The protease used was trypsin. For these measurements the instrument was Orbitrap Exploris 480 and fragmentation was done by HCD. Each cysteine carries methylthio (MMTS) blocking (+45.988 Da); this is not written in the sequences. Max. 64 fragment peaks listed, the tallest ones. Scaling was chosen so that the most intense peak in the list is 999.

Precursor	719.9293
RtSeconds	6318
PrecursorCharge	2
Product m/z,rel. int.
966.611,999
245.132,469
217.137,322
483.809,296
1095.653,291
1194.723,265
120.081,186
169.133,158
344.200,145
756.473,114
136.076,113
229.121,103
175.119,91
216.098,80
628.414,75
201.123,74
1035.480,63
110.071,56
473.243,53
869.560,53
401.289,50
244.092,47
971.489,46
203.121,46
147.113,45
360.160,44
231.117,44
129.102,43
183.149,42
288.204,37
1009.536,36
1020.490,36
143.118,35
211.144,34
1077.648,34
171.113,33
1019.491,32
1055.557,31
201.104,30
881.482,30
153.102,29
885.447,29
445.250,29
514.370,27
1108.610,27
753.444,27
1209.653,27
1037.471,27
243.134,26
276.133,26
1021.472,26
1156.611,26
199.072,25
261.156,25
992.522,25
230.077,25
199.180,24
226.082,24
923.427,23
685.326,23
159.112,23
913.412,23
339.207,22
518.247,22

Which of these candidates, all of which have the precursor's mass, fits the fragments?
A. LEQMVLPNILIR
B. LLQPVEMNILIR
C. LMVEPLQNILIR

LMVEPLQNILIR, choice C.

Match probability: 99%
Matched peaks:
175.119 → y1
288.204 → y2
401.289 → y3
514.370 → y4
628.414 → y5
756.473 → y6
869.560 → y7
966.611 → y8
483.809 → y8²⁺
1095.653 → y9
1194.723 → y10
245.132 → b2
344.200 → b3
473.243 → b4
1077.648 → y9-H2O
217.137 → a2
445.250 → a4
183.149 → internal PL-CO
203.121 → internal MV-CO
211.144 → internal PL
231.117 → internal MV
360.160 → internal MVE